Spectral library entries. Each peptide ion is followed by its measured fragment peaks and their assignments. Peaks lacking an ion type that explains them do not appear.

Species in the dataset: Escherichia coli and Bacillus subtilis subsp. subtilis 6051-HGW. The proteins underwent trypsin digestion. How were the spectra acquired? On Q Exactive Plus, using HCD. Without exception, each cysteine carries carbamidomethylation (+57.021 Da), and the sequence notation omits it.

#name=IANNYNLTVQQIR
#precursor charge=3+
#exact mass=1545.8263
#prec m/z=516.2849
m/z                   Relative intensity    Annotation
=================================================================
953.560               5                     y8-H2O
886.443               4                     b8-H2O
857.523               12                    y7
803.403               4                     b7
744.437               71                    y6
690.319               25                    b6
673.297               16                    b6-NH3
643.389               74                    y5
576.282               9                     b5
544.321               100                   y4
527.298               10                    y4-NH3
526.312               10                    y4-H2O
463.195               5                     int. ANNY
416.261               24                    y3
413.216               15                    b4
399.235               3                     y3-NH3
396.191               4                     b4-NH3
392.158               9                     int. NNY
288.203               13                    y2
278.114               9                     int. NY
271.178               3                     a3
257.125               3                     int. QQ
229.094               15                    int. NN
228.135               6                     int. NL
201.123               9                     int. TV
200.139               3                     int. NL-CO
186.087               9                     int. AN
185.128               14                    b2
175.119               25                    y1
173.129               22                    int. TV-CO
158.092               4                     y1-NH3
157.134               24                    a2
136.076               30                    immonium Y
END
Confidence: 99%